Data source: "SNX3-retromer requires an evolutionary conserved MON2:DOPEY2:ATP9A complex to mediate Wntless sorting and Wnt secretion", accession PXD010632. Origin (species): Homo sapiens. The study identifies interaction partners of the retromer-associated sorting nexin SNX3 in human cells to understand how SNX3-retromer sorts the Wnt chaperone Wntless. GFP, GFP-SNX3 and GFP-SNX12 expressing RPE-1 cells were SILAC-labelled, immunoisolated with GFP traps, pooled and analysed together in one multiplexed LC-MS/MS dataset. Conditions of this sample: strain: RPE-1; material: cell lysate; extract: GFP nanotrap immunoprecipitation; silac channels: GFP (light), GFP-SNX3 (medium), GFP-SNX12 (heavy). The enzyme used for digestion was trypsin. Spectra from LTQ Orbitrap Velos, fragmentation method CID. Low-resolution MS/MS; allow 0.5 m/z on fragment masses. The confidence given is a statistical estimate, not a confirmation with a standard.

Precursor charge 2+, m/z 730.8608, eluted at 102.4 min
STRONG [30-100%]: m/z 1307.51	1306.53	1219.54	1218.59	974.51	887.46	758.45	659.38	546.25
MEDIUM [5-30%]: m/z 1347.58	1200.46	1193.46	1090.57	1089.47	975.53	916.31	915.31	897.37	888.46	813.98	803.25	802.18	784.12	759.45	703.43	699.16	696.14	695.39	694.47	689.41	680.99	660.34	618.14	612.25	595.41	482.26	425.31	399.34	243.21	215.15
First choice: IEEDSEVLM(ox)MIK(+8)
Certainty: 0.85
Also possible: IEEDSEVLMM(ox)IK(+8) [0.10]
The fragments leave the site open.
Modified residues: oxidation on M9 and a heavy SILAC label on K12; Formula: C55[13C]6H105N11[15N]2O23S2; Bond coverage: 11 of 11; Protein's organism: Homo sapiens; Neutral mass: 1459.707 Da
Explained peaks (first sequence):
- y3, 399.34
- y4, 546.25
- y5, 659.38
- y6, 758.45
- y7, 887.46
- y8, 974.51
- y9, 1089.47
- y10, 1218.59
- y11, 1347.58
- b2, 243.21
- b6, 703.43
- b7, 802.18
- b8, 915.31
- b10, 1193.46
- b11, 1306.53
- b8-H2O, 897.37
- a2, 215.15
- y5 iso1, 660.34
- y6 iso1, 759.45
- b7 iso1, 803.25
- y7 iso1, 888.46
- b8 iso1, 916.31
- y8 iso1, 975.53
- y9 iso1, 1090.57
- y10 iso1, 1219.54
- b11 iso1, 1307.51